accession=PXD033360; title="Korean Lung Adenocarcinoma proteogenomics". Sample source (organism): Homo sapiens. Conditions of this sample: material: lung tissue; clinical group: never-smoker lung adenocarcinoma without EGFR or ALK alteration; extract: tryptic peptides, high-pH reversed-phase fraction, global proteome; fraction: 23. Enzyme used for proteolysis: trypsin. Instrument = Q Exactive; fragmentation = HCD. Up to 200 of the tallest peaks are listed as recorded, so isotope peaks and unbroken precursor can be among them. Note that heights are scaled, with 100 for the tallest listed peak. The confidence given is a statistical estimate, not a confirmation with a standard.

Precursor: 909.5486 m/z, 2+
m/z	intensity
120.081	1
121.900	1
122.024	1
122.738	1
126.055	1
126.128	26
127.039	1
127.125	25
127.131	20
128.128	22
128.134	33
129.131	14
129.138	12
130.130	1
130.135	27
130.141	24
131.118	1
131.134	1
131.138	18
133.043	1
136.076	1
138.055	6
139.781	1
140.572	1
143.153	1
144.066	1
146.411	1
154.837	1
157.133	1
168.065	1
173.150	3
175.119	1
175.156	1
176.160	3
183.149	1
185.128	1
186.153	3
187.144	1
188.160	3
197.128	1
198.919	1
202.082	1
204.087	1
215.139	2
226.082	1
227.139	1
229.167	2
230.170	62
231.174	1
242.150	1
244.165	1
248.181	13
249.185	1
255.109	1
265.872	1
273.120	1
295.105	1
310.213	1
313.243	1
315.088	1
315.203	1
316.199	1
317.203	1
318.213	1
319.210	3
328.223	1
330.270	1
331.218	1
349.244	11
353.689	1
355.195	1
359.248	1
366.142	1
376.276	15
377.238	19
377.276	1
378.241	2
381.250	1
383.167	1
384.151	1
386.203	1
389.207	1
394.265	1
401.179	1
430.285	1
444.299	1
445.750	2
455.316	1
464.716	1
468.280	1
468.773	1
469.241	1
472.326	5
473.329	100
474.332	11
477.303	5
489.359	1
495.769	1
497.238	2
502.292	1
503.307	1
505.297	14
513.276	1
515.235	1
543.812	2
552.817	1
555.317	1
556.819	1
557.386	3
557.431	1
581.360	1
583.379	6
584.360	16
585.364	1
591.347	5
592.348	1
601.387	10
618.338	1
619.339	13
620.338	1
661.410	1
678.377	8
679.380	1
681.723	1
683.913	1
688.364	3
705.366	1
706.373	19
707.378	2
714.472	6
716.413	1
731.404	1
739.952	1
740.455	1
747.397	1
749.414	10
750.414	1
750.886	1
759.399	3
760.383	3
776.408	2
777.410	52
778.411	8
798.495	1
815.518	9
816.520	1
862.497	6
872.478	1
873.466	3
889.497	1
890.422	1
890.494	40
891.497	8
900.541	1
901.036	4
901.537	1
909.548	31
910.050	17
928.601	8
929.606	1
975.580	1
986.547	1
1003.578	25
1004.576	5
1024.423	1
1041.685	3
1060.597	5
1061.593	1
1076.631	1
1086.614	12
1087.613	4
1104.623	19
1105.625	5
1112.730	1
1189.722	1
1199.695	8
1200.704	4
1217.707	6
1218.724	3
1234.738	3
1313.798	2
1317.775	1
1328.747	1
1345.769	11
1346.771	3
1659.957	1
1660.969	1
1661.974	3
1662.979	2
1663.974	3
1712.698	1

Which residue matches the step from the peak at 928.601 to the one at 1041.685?
A residue mass of 113.084, that of leucine or isoleucine (L/I), matches the observed gap of 113.084.

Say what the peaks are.
m/z 473.329: y2
m/z 230.170: tag ion
m/z 777.410: b5
m/z 890.494: b6
m/z 128.134: reporter ion
m/z 909.548: prec++
m/z 130.135: reporter ion
m/z 126.128: reporter ion
m/z 127.125: reporter ion
m/z 1003.578: b7
m/z 130.141: reporter ion
m/z 128.128: reporter ion
m/z 127.131: reporter ion
m/z 1104.623: b8
m/z 706.373: b4
m/z 377.238: b1
m/z 131.138: reporter ion
m/z 910.050: prec++ isotope
m/z 584.360: y3-NH3
m/z 376.276: y1
m/z 129.131: reporter ion
m/z 505.297: b2
m/z 619.339: b3
m/z 1086.614: b8-H2O
m/z 129.138: reporter ion
m/z 349.244: a1
m/z 1345.769: b10
m/z 474.332: y2 isotope
m/z 749.414: a5
m/z 601.387: y3
m/z 815.518: y5
m/z 678.377: a4
m/z 928.601: y6
m/z 1199.695: b9-H2O
m/z 778.411: b5 isotope
m/z 891.497: b6 isotope
m/z 583.379: y3-H2O
m/z 862.497: a6
m/z 1217.707: b9
m/z 714.472: y4
m/z 1004.576: b7 isotope
m/z 477.303: a2
m/z 1105.625: b8 isotope
m/z 591.347: a3
m/z 1087.613: b8-H2O isotope
m/z 901.036: prec-NH3++
m/z 1200.704: b9-H2O isotope
m/z 1346.771: b10 isotope
m/z 1041.685: y7
m/z 760.383: b5-NH3
m/z 759.399: b5-H2O
m/z 688.364: b4-H2O
m/z 873.466: b6-NH3
m/z 215.139: internal LT
m/z 1313.798: y10
m/z 707.378: b4 isotope
m/z 378.241: b1 isotope
m/z 1112.730: y8
m/z 986.547: b7-NH3
m/z 975.580: a7
m/z 901.537: prec-NH3++ isotope
m/z 187.144: internal LT-CO
m/z 585.364: y3-NH3 isotope
m/z 1076.631: a8
m/z 929.606: y6 isotope
m/z 1317.775: a10
m/z 231.174: tag ion isotope
m/z 120.081: imm(F)
m/z 310.213: internal ILT-H2O
m/z 377.276: y1 isotope
m/z 273.120: internal NSA
m/z 1328.747: b10-NH3
m/z 130.130: reporter ion
m/z 242.150: internal IQ
m/z 401.179: internal QNSA
m/z 1189.722: a9
m/z 798.495: y5-NH3
m/z 328.223: internal ILT
m/z 620.338: b3 isotope
m/z 900.541: prec-H2O++
m/z 131.134: reporter ion
m/z 455.316: y2-H2O
m/z 750.414: a5 isotope
m/z 679.380: a4 isotope
m/z 816.520: y5 isotope
m/z 386.203: internal NSAI
m/z 872.478: b6-H2O
m/z 592.348: a3 isotope
m/z 359.248: y1-NH3
m/z 197.128: internal LT-H2O
m/z 202.082: internal NS
m/z 255.109: internal NSA-H2O
m/z 185.128: internal AI
m/z 157.133: internal AI-CO

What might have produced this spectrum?
  [TMT6plex]-FQNSAILTIQPK[TMT6plex] - 0.99

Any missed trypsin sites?
No.